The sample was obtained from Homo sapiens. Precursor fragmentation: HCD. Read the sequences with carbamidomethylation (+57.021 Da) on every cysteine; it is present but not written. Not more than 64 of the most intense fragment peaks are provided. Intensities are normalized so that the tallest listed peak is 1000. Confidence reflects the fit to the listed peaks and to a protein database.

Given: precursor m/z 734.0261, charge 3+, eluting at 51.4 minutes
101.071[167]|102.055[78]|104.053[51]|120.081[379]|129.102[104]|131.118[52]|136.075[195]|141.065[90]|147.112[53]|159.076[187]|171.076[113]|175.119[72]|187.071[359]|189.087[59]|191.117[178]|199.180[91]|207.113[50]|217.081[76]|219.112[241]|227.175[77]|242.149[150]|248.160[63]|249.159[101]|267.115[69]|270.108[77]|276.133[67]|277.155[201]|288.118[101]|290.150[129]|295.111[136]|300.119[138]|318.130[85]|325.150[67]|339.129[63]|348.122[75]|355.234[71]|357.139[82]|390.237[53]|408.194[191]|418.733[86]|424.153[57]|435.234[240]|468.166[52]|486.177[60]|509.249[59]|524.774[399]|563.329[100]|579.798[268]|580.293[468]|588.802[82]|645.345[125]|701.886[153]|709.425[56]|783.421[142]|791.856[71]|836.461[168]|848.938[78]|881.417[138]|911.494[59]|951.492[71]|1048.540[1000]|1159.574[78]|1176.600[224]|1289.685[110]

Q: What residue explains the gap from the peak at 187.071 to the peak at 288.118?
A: Observed 101.047, residue mass 101.048, matched to threonine (T).

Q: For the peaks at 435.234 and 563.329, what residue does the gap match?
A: Peak-to-peak difference 128.095; matches lysine (K), residue mass 128.095.

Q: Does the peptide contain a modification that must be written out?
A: Modifications to report: none.

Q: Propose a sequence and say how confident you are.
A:
* GETSEMYLIQPDSSVKPYR [99%]

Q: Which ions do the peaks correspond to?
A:
y1: 175.119
y3: 435.234
y4: 563.329
y7: 836.461
y7²⁺: 418.733
y8: 951.492
y9: 1048.540
y9²⁺: 524.774
y10: 1176.600
y10²⁺: 588.802
y11: 1289.685
y11²⁺: 645.345
y12²⁺: 701.886
y13²⁺: 783.421
y14²⁺: 848.938
b2: 187.071
b3: 288.118
y10-NH3: 1159.574
y10-H2O²⁺: 579.798
y10-NH3²⁺: 580.293
b3-H2O: 270.108
b4-H2O: 357.139
b5-H2O: 486.177
a2: 159.076
internal-TS-H2O: 171.076
internal-TS: 189.087
internal-LI-CO: 199.180
internal-SE: 217.081
internal-LI: 227.175
internal-IQ: 242.149
internal-YL-CO: 249.159
internal-MY-CO: 267.115
internal-YL: 277.155
internal-MY: 295.111
internal-PDS: 300.119
internal-ETS: 318.130
internal-SEM: 348.122
internal-LIQ: 355.234
internal-YLI: 390.237
internal-MYL: 408.194
internal-EMY: 424.153
imm. Q: 101.071
imm. E: 102.055
imm. M: 104.053
imm. Y: 136.075

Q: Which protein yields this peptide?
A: Fibrinogen beta chain (FGB, P02675), residues 249 to 267.

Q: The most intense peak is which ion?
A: The peak at m/z 1048.540 is the ion y9, which here means the last 9 residues (PDSSVKPYR), charge 1+.

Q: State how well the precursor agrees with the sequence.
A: m/z (calc) = 734.0245; error = +2.1 ppm.